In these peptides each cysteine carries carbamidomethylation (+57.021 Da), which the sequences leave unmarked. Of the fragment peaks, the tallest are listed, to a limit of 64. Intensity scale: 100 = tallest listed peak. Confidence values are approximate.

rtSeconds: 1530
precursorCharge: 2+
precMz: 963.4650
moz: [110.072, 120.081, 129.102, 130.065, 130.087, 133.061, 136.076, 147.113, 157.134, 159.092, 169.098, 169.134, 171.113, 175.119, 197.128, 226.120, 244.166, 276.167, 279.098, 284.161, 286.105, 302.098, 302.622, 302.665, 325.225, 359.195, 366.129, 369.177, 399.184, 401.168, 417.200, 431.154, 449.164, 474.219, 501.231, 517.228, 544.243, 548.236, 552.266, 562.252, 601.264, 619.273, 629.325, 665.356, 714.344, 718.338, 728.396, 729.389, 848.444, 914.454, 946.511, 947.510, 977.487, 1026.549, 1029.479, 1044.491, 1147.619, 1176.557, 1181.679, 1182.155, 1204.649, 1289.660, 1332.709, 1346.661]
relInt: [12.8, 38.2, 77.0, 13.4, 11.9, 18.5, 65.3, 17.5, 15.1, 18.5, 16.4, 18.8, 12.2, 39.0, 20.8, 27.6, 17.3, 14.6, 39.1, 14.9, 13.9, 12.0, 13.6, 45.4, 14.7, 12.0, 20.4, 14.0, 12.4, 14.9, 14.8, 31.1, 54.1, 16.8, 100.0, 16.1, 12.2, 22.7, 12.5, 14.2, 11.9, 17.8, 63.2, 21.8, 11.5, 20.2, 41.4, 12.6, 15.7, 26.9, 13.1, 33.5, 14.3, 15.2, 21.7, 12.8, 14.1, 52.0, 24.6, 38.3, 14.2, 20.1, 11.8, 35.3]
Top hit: YDSTLGIFDADVKPVGDN (0.99)
Chemical formula: C85H128N20O31
Precursor error: +5.2 ppm
Intensity explained: 48%
Bond coverage: 10 of 17
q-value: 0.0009
Organism: Brachypodium distachyon
Specificity: one end was not made by the enzyme
Fragment assignments:
Imm-F: 120.081
y1: 133.061
Imm-Y: 136.076
internal PV-28: 169.134
internal LG: 171.113
internal PV: 197.128
b2: 279.098
internal DAD: 302.098
internal VKP: 325.225
internal STLG: 359.195
b3: 366.129
internal PVGD: 369.177
internal DADV: 401.168
internal DSTL: 417.200
b4-18: 449.164
y5: 501.231
b5-18: 562.252
b6-18: 619.273
y6: 629.325
y7: 728.396
y9: 914.454
y10: 1029.479
y11: 1176.557
y13: 1346.661

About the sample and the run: Organism(s): Brachypodium distachyon. The study looks for proteins that interact with the Brachypodium distachyon Regulator of Stress and Flowering protein (BdRFS) in healthy leaf tissue. An N-terminally His-SUMO-tagged BdRFS, truncated by its first 45 residues to make it soluble, was used as bait for co-immunoprecipitation, and the eluted proteins were identified by LC-MS/MS. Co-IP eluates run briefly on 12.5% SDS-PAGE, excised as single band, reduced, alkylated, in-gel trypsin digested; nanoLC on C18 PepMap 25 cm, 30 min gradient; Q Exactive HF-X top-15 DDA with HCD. Conditions of this sample: material: leaf; health: healthy; extract: co-immunoprecipitation eluate, in-gel trypsin digest. Proteins were proteolysed with trypsin. For these spectra the fragmentation method was HCD.